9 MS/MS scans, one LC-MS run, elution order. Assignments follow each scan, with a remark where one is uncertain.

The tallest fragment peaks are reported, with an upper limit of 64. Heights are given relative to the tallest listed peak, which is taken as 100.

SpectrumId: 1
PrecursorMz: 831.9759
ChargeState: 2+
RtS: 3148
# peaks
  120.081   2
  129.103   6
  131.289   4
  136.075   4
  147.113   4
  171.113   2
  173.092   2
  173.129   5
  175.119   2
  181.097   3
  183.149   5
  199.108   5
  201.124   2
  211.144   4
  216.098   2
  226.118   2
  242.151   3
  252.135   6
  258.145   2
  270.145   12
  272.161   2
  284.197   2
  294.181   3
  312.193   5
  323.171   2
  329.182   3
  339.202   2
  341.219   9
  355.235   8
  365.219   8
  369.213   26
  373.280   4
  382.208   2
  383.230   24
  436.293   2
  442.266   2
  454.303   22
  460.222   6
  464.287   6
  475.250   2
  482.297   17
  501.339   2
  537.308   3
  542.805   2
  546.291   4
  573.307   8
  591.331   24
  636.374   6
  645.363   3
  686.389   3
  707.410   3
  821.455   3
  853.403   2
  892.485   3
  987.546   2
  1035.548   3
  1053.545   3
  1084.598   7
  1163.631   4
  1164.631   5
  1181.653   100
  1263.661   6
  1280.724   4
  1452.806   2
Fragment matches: 147.113 (y1); 475.250 (y4); 546.291 (y5); 645.363 (y6); 987.546 (y9); 1084.598 (y10); 542.805 (y10^2); 1181.653 (y11); 591.331 (y11^2); 1280.724 (y12); 1452.806 (y14); 211.144 (b2); 312.193 (b3); 383.230 (b4); 482.297 (b5); 129.103 (y1-H2O); 272.161 (y2-H2O); 1163.631 (y11-H2O); 1164.631 (y11-NH3); 294.181 (b3-H2O); 365.219 (b4-H2O); 464.287 (b5-H2O); 183.149 (a2); 284.197 (a3); 355.235 (a4); 454.303 (a5); 171.113 (AV internal); 173.092 (TA internal); 181.097 (PT-H2O internal); 199.108 (PT internal); 226.118 (PQ internal); 252.135 (PTA-H2O internal); 270.145 (PTA internal); 323.171 (PPQ internal); 369.213 (PTAV internal); 442.266 (QTLV internal); 537.308 (PPQTL internal); 636.374 (PPQTLV internal)
Proposed peptide: LPTAVPPQTLVANAE[Methyl]K (85%)
PTMs: methylation on E15

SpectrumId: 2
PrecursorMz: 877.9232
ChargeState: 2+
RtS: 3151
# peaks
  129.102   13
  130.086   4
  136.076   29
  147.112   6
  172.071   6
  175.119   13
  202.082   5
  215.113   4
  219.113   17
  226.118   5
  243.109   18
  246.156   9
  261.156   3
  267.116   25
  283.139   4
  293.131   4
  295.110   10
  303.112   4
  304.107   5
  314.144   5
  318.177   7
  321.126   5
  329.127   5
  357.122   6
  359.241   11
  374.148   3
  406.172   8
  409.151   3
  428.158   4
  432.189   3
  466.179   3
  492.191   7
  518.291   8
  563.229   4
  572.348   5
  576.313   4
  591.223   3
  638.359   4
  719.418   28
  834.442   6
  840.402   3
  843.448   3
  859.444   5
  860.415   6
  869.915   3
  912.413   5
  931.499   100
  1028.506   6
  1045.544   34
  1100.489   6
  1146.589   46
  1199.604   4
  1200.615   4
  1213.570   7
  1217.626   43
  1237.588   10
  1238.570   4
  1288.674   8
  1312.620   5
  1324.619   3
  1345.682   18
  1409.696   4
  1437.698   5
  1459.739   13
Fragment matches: 175.119 (y1); 246.156 (y2); 359.241 (y3); 572.348 (y5); 719.418 (y6); 834.442 (y7); 931.499 (y8); 1045.544 (y9); 1146.589 (y10); 1217.626 (y11); 1288.674 (y12); 1345.682 (y13); 1459.739 (y14); 295.110 (b2); 409.151 (b3); 466.179 (b4); 1028.506 (y9-NH3); 1199.604 (y11-H2O); 1200.615 (y11-NH3); 591.223 (b6-NH3); 267.116 (a2); 172.071 (NG internal); 243.109 (NGA internal); 303.112 (MNG internal); 314.144 (NGAA internal); 374.148 (MNGA internal); 136.076 (immonium Y)
Proposed peptide: YMNGAATNPDFNVLAR via the M+1 peak (99%)
PTMs: none

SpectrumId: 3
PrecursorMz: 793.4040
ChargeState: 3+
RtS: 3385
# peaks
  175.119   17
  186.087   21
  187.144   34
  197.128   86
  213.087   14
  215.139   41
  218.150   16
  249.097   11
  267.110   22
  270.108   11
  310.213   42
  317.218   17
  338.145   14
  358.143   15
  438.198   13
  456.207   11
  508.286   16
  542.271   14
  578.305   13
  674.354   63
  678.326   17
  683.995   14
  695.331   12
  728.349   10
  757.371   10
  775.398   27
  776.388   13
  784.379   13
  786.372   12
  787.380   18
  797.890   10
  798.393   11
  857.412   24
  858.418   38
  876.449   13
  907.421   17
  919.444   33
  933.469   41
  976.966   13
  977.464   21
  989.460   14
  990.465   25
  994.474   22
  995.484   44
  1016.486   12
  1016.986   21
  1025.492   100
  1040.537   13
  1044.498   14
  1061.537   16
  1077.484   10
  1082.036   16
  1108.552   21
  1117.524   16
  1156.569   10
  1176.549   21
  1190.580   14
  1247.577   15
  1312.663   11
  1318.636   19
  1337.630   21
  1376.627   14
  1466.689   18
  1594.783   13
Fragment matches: 218.150 (y2); 317.218 (y3); 674.354 (y6); 775.398 (y7); 876.449 (y8); 933.469 (y9); 1061.537 (y10); 1190.580 (y11); 1337.630 (y12); 1466.689 (y13); 1594.783 (y14); 797.890 (y14^2); 976.966 (y18^2); 1025.492 (y19^2); 683.995 (y19^3); 1082.036 (y20^2); 215.139 (b2); 1044.498 (y10-NH3); 1016.486 (y19-H2O^2); 1016.986 (y19-NH3^2); 197.128 (b2-H2O); 310.213 (b3-H2O); 187.144 (a2); 186.087 (QG internal); 213.087 (PD internal); 270.108 (PDG internal); 358.143 (PME internal); 456.207 (PDGSV internal); 798.393 (y14^2 iso1); 977.464 (y18^2 iso1)
Proposed peptide: ITLPDGSVKEFEQGTTPMEVAK via the M+1 peak (99%)
PTMs: none

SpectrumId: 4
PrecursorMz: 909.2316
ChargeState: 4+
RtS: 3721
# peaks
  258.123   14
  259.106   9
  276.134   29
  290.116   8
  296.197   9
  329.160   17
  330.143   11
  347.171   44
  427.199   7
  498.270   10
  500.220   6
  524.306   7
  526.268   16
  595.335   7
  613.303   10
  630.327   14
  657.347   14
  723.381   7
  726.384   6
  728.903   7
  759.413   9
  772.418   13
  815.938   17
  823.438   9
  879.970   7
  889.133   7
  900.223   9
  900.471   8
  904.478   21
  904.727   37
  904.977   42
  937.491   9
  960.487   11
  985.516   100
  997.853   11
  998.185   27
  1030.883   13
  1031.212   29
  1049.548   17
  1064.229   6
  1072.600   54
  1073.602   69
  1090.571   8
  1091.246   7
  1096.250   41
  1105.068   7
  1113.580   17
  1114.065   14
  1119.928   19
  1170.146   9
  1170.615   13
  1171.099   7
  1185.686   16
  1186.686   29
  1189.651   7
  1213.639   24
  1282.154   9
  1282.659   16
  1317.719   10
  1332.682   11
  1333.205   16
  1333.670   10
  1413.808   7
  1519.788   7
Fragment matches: 728.903 (y15^2); 772.418 (y16^2); 815.938 (y17^2); 879.970 (y18^2); 985.516 (y20^2); 657.347 (y20^3); 1049.548 (y21^2); 1113.580 (y22^2); 1213.639 (y24^2); 1282.154 (y25^2); 1332.682 (y26^2); 997.853 (y29^3); 1030.883 (y30^3); 1096.250 (y32^3); 1119.928 (y33^3); 276.134 (b2); 347.171 (b3); 1105.068 (y22-NH3^2); 258.123 (b2-H2O); 259.106 (b2-NH3); 329.160 (b3-H2O); 330.143 (b3-NH3); 427.199 (b4-NH3); 526.268 (b5-NH3); 1189.651 (b11-H2O); 759.413 (b14-H2O^2); 823.438 (b15-H2O^2); 904.478 (precursor-H2O^4); 904.727 (precursor-NH3^4); 290.116 (GTM internal); 296.197 (PVV internal); 524.306 (PVVLD internal); 904.977 (precursor-NH3^4 iso1); 998.185 (y29^3 iso1); 1031.212 (y30^3 iso1); 1282.659 (y25^2 iso1)
Proposed peptide: QFAPVVLDVTHSLQQPNQSSGVTGGRPALIGTMAR via the M+1 peak (90%)
PTMs: none

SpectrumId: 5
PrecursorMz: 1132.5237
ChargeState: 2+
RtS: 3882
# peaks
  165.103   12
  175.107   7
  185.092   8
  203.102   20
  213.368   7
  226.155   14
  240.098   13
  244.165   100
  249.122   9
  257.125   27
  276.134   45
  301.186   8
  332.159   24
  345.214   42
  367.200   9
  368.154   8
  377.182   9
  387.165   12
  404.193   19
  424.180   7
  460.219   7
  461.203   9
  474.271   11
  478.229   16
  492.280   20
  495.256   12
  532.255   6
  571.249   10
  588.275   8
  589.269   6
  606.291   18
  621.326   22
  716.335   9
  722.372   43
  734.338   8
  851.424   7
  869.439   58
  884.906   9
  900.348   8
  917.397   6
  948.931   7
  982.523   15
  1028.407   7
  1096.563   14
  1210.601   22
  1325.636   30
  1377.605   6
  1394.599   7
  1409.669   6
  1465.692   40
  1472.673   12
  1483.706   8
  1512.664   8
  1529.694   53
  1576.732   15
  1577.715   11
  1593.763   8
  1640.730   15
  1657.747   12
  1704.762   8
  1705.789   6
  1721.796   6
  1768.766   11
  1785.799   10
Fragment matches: 244.165 (y2); 345.214 (y3); 492.280 (y4); 621.326 (y5); 722.372 (y6); 869.439 (y7); 982.523 (y8); 1096.563 (y9); 1210.601 (y10); 1325.636 (y11); 1472.673 (y12); 1529.694 (y13); 1657.747 (y14); 1785.799 (y15); 203.102 (b2); 478.229 (b4); 606.291 (b5); 734.338 (b6); 1394.599 (b12); 226.155 (y2-H2O); 474.271 (y4-H2O); 851.424 (y7-H2O); 1465.692 (y13-CH4SO); 1512.664 (y13-NH3); 1640.730 (y14-NH3); 1768.766 (y15-NH3); 884.906 (y15-NH3^2); 948.931 (y16-NH3^2); 185.092 (b2-H2O); 332.159 (b3-H2O); 460.219 (b4-H2O); 461.203 (b4-NH3); 588.275 (b5-H2O); 716.335 (b6-H2O); 175.107 (a2); 249.122 (TF internal); 257.125 (QQ internal); 276.134 (FQ internal); 377.182 (TFQ internal); 404.193 (FQQ internal); 532.255 (FQQQ internal)
Proposed peptide: TTFQQQGM[Oxidation]DNNIFTEFTPK via the M+1 peak (99%)
PTMs: oxidation on M8

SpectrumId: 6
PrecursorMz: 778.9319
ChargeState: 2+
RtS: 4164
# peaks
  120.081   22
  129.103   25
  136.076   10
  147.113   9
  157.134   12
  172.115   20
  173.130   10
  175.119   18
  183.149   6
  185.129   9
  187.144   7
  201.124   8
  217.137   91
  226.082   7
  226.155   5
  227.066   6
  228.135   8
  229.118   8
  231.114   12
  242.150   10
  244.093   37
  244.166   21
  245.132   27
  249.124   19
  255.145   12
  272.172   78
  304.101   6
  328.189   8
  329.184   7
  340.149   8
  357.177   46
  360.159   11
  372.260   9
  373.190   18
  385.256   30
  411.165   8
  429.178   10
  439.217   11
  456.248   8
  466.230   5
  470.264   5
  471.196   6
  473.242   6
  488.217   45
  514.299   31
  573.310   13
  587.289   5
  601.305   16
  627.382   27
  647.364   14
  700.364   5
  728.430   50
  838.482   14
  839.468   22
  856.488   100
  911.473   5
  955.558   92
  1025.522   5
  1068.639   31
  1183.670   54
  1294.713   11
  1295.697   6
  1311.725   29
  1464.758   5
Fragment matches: 175.119 (y1); 272.172 (y2); 385.256 (y3); 514.299 (y4); 627.382 (y5); 728.430 (y6); 856.488 (y7); 955.558 (y8); 1068.639 (y9); 1183.670 (y10); 1311.725 (y11); 245.132 (b2); 373.190 (b3); 488.217 (b4); 601.305 (b5); 700.364 (b6); 255.145 (y2-NH3); 838.482 (y7-H2O); 839.468 (y7-NH3); 647.364 (y11-H2O^2); 471.196 (b4-NH3); 911.473 (b8-H2O); 217.137 (a2); 573.310 (a5); 201.124 (DL-CO internal); 228.135 (VQ internal); 229.118 (DL internal); 242.150 (IQ internal); 244.093 (QD internal); 328.189 (DLV internal); 329.184 (VQT internal); 357.177 (IQD internal); 456.248 (QDLV internal); 470.264 (IQDL internal)
Proposed peptide: MIQDLVQTIEIPR via the M+1 peak (99%)
PTMs: none

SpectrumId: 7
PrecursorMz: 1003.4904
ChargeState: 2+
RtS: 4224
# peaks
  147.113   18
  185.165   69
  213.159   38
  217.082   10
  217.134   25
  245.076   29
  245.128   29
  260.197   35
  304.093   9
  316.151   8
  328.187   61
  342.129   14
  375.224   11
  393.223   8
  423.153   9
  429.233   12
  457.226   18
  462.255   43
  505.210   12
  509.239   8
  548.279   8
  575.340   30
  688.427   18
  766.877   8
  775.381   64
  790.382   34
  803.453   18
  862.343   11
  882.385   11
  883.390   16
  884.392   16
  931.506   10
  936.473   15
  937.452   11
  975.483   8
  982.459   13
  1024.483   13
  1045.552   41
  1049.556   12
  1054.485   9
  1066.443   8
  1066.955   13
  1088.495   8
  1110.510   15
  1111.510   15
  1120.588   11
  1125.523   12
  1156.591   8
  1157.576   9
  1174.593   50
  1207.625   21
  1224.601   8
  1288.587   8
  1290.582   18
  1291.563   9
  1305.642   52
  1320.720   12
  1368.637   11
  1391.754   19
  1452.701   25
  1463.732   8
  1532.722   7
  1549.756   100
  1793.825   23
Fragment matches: 147.113 (y1); 260.197 (y2); 375.224 (y3); 462.255 (y4); 575.340 (y5); 688.427 (y6); 803.453 (y7); 931.506 (y8); 1045.552 (y9); 1174.593 (y10); 1305.642 (y11); 1452.701 (y12); 1549.756 (y13); 775.381 (y13^2); 1793.825 (y15); 213.159 (b2); 328.187 (b3); 457.226 (b4); 1156.591 (y10-H2O); 1157.576 (y10-NH3); 1532.722 (y13-NH3); 185.165 (a2); 429.233 (a4); 217.082 (DE-CO internal); 217.134 (PF-CO internal); 245.076 (DE internal); 245.128 (PF internal); 316.151 (ISD internal); 342.129 (DEP internal); 505.210 (EPFM internal)
Proposed peptide: VIDEPFMQ[Deamidated]NQDIISDLK (95%)
PTMs: deamidation on Q8

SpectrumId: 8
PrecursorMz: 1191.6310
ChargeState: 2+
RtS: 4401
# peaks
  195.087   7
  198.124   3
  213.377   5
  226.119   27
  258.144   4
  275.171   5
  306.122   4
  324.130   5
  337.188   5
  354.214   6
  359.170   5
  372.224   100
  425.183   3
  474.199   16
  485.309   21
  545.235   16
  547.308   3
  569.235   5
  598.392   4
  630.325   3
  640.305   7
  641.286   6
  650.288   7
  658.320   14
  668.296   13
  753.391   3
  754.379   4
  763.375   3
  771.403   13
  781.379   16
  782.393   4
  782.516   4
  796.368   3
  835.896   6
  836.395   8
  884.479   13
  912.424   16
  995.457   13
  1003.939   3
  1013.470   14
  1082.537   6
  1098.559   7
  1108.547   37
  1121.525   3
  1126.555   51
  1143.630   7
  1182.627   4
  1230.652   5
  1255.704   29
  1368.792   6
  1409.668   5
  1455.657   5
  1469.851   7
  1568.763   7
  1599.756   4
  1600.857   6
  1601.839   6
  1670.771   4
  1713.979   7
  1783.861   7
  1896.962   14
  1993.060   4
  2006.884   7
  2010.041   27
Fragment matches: 275.171 (y2); 372.224 (y3); 485.309 (y4); 598.392 (y5); 782.516 (y7); 1255.704 (y11); 1368.792 (y12); 1469.851 (y13); 1600.857 (y14); 1713.979 (y15); 195.087 (b2); 324.130 (b3); 425.183 (b4); 569.235 (b6); 668.296 (b7); 781.379 (b8); 912.424 (b9); 1013.470 (b10); 1126.555 (b11); 1599.756 (b15); 1670.771 (b16); 835.896 (b16^2); 1783.861 (b17); 1896.962 (b18); 2010.041 (b19); 258.144 (y2-NH3); 354.214 (y3-H2O); 306.122 (b3-H2O); 650.288 (b7-H2O); 763.375 (b8-H2O); 995.457 (b10-H2O); 1108.547 (b11-H2O); 640.305 (a7); 753.391 (a8); 1098.559 (a11); 1182.627 (precursor-NH3^2); 198.124 (PQ-CO internal); 226.119 (PQ internal); 359.170 (PFN internal); 474.199 (PFND internal); 545.235 (PFNDA internal); 658.320 (PFNDAL internal); 836.395 (b16^2 iso1)
Proposed peptide: HGETGSVLMTIPFNDALIIPQK via the M+1 peak (99%)
PTMs: none
Protein: Membrane fusion protein, multidrug efflux system (SAMN05192540_0977, A0A1H4KM39)

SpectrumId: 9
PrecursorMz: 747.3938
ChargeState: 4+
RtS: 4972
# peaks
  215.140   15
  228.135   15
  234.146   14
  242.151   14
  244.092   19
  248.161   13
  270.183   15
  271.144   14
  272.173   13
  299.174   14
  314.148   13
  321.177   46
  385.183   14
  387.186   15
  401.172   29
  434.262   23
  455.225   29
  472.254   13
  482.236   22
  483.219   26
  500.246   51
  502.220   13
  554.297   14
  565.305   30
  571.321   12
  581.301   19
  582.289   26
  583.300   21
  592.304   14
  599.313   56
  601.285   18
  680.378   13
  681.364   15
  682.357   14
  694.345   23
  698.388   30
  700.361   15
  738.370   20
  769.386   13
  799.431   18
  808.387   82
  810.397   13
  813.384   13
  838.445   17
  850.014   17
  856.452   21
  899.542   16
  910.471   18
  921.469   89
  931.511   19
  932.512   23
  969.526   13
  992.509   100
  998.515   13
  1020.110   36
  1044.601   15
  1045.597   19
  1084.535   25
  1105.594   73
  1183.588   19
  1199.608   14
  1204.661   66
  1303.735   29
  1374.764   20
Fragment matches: 234.146 (y2); 321.177 (y3); 434.262 (y4); 565.305 (y5); 694.345 (y6); 808.387 (y7); 921.469 (y8); 992.509 (y9); 1105.594 (y10); 1204.661 (y11); 1303.735 (y12); 1374.764 (y13); 401.172 (b5); 500.246 (b6); 599.313 (b7); 698.388 (b8); 799.431 (b9); 856.452 (b10); 969.526 (b11); 482.236 (b6-H2O); 483.219 (b6-NH3); 581.301 (b7-H2O); 582.289 (b7-NH3); 680.378 (b8-H2O); 681.364 (b8-NH3); 838.445 (b10-H2O); 472.254 (a6); 571.321 (a7); 228.135 (IN internal); 244.092 (NE internal); 270.183 (AVV internal); 299.174 (QAV internal); 314.148 (NAQ internal); 385.183 (NAQA internal); 387.186 (TGLD internal)
Proposed peptide: AGSNAVVVTGLDDVNAQAVVLAINEMLSSK via the M+1 peak (80%); alternatively AGSNAVVVTGLDDVN[Deamidated]AQAVVLAINEMLSSK (15%)
Deamidation and a 13C precursor both add about 1 Da.

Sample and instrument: The biological source of the sample is Maribacter sp. MAR_2009_72. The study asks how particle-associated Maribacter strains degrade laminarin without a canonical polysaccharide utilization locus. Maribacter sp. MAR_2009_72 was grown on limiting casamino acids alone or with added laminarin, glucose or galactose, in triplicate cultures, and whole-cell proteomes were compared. The sample: strain: MAR_2009_72 (DSM 29384); material: cells; medium: HaHa_100V with 0.3 g/L casamino acids; treatment: galactose; dose: 2 g/L; time: harvest at OD600 0.25. Proteins were cut into peptides with trypsin. Instrument and fragmentation method: Q Exactive HF, HCD.